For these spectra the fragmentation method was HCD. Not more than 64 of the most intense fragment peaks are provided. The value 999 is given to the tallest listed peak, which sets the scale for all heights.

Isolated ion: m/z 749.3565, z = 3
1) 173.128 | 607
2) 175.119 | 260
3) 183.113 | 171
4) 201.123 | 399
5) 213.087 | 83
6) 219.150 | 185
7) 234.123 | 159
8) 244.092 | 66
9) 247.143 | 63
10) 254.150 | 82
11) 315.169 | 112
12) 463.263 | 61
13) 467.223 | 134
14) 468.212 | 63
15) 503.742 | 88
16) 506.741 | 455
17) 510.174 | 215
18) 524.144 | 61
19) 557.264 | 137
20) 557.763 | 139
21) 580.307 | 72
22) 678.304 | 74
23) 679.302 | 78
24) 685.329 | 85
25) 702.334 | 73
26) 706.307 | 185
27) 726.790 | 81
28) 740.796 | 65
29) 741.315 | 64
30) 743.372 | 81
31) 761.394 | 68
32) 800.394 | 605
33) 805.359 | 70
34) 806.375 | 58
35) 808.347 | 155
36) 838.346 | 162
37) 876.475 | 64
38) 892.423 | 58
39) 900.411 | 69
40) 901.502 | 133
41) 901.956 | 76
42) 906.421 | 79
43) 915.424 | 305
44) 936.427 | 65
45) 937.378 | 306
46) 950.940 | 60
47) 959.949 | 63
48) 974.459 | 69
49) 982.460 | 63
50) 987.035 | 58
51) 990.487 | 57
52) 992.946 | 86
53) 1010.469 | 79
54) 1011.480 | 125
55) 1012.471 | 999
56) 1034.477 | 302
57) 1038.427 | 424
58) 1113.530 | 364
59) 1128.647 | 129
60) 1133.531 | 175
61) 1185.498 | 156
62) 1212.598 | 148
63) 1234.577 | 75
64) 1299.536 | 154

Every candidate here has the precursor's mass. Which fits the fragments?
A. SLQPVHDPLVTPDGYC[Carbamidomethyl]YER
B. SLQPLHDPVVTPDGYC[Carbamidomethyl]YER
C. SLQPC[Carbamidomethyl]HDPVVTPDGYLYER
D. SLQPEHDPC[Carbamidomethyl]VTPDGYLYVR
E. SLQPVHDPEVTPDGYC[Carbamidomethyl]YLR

The answer is C. b and y ion matches: 3 for A, 3 for B, 17 for C, 2 for D and 2 for E.

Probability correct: 99%
Peak identities:
1012.471: y(8)
173.128: a(2)
800.394: y(6)
506.741: y(8)(2+)
201.123: b(2)
1113.530: y(9)
915.424: y(7)
1034.477: b(9)
175.119: y(1)
510.174: int. PC[Carbamidomethyl]HD
706.307: b(6)-NH3
1133.531: b(10)
183.113: b(2)-H2O
838.346: b(7)
1212.598: y(10)
557.763: y(9)(2+) iso1
557.264: y(9)(2+)
467.223: y(3)
213.087: int. DP
743.372: y(5)
1234.577: b(11)
580.307: y(4)
468.212: b(8)(2+)
950.940: y(16)-NH3(2+)
Probably co-isolated: SLNFTEEC[Carbamidomethyl]ASWR/2 at m/z 750.33, with b(3) 315.169, y(5) 679.302, y(7) 937.378, y(8) 1038.427, y(9) 1185.498, y(10) 1299.536